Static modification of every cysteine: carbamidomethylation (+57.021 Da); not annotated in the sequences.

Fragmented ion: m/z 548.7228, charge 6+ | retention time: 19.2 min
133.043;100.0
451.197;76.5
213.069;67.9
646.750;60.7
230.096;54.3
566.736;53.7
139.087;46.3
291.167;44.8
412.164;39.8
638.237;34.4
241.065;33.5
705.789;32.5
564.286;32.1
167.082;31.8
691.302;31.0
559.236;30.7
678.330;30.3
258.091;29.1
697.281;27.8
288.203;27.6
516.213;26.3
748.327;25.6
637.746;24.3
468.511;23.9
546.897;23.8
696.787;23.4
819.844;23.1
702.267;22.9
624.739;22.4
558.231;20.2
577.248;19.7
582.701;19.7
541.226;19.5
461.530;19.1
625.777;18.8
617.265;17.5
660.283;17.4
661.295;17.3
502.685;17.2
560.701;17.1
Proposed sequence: CPPGFTQHHTSCIDNNECTSDINLCGSK with a calcium ion in place of two protons (+37.947 Da) (unlocalised) - 90%
From protein: Fibrillin-1 (FBN1, P35555) | Organism: Homo sapiens | Neutral mass: 3286.293 Da
Matched peaks:
133.043;100.0 = a1
451.197;76.5 = y4
213.069;67.9 = unassigned
646.750;60.7 = y11 2+
230.096;54.3 = a2
566.736;53.7 = y10 2+
139.087;46.3 = unassigned
291.167;44.8 = y3
412.164;39.8 = b4
638.237;34.4 = y11-NH3 2+
241.065;33.5 = unassigned
705.789;32.5 = b12 2+
564.286;32.1 = y5
167.082;31.8 = unassigned
691.302;31.0 = unassigned
559.236;30.7 = b5
678.330;30.3 = y6
258.091;29.1 = b2
697.281;27.8 = b12-NH3 2+
288.203;27.6 = unassigned
516.213;26.3 = y9 2+
748.327;25.6 = unassigned
637.746;24.3 = y11-H2O 2+
468.511;23.9 = unassigned
546.897;23.8 = b14 3+
696.787;23.4 = b12-H2O 2+
819.844;23.1 = b14 2+
702.267;22.9 = y12-H2O 2+
624.739;22.4 = unassigned
558.231;20.2 = unassigned
577.248;19.7 = unassigned
582.701;19.7 = unassigned
541.226;19.5 = b5-H2O
461.530;19.1 = unassigned
625.777;18.8 = b11 2+
617.265;17.5 = b11-NH3 2+
660.283;17.4 = b6
661.295;17.3 = y6-NH3
502.685;17.2 = unassigned
560.701;17.1 = unassigned

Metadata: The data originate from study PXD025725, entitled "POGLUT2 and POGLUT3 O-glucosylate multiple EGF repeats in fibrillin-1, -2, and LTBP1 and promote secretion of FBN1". Derived from Homo sapiens. Proteins were proteolysed with trypsin. Measured on Q Exactive (HCD).